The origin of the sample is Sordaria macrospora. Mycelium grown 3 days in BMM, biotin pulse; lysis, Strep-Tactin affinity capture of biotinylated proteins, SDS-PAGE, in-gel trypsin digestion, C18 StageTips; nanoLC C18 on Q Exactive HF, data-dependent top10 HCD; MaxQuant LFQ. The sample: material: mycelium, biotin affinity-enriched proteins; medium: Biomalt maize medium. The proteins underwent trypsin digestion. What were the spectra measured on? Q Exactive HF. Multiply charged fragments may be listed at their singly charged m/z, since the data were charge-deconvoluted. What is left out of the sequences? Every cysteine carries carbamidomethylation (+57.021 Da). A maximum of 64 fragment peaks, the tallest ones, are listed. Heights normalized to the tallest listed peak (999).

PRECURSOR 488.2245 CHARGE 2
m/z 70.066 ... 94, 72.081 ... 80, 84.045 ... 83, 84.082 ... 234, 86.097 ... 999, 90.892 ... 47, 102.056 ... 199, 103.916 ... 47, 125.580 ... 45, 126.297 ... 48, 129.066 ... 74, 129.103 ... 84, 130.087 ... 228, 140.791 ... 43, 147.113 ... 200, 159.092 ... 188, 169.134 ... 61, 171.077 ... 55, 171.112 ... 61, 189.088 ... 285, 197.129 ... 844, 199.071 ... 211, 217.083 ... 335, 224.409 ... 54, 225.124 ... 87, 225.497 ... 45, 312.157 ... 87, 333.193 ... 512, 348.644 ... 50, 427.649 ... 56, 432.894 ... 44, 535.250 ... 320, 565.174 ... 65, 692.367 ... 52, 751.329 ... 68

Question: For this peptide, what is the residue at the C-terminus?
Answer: Lysine, symbol K.

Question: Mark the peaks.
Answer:
147.113 → y(1) +K
333.193 → y(2) +W
535.250 → y(4) +SD
751.329 → y(6) +SE
225.124 → b(2) +[-17.0265]-QI
312.157 → b(3) +S
129.103 → y(1)-18
130.087 → y(1)-17
84.045 → a(1)
197.129 → a(2)
189.088 → int SE-28
199.071 → int SE-18
217.083 → int SE
84.082 → immonium K-17
86.097 → immonium L/I
102.056 → immonium E
159.092 → immonium W

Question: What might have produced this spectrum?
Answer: {"[-17.0265]-QISESDWK": "confident"}

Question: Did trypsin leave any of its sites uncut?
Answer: Missed sites: 0.